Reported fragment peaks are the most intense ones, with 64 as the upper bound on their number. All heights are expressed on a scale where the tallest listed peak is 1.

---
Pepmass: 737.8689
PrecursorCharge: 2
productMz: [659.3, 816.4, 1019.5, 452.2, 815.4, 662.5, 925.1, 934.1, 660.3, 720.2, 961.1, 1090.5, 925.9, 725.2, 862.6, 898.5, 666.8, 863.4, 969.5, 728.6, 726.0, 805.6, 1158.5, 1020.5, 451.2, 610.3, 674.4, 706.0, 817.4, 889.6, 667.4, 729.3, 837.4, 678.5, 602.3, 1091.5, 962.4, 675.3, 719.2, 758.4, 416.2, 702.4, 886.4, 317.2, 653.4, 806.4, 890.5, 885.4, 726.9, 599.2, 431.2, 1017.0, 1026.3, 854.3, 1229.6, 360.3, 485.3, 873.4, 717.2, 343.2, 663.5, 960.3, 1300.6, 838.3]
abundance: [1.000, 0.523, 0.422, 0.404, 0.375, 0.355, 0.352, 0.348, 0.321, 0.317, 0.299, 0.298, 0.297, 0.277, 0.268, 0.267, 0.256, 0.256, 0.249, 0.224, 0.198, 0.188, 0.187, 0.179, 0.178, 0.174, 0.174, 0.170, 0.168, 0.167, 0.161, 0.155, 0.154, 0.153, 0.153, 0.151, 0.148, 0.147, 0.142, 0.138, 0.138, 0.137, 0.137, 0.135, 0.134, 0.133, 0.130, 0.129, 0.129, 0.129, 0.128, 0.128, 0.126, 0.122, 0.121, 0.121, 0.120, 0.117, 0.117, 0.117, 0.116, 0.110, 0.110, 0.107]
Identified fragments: y7 (659.3); b9 (816.4); y11 (1019.5); y9 (815.4); y12 (1090.5); b13 (1158.5); y11 isotope (1020.5); y13++ (610.3); b9 isotope (817.4); y6 (602.3); y12 isotope (1091.5); y10 (962.4); y8 (758.4); y4 (416.2); y15++ (702.4); y3 (317.2); b14 (1229.6); a6 (485.3); b10 (873.4); b8 (717.2); b15 (1300.6)
Proposed peptide: AALEAGM[Oxidation]GVGGEVAAR
Estimated probability: 99%
PTMs: oxidation on M7
Theoretical neutral mass: 1473.7246 Da
Mass error: -0.9 ppm
Explained intensity: 37%
Backbone bonds with an ion: 13 of 15
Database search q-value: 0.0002
From protein: Uncharacterized protein (CHLRE_17g696550v5, A0A2K3CNM3)
Precursor neutral mass: 1473.723 Da

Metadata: The sample is from Chlamydomonas reinhardtii. Sample details: run type: fraction series; strain: UTEX 2337 (cell wall-less); material: whole cells; extract: nuclear extract (CelLytic PN kit); method: size exclusion fractionation (BioSep-SEC-s4000), Orbitrap Fusion; fraction: 14. Proteins were digested with trypsin. The fragment scans are low resolution (about ±0.5 m/z).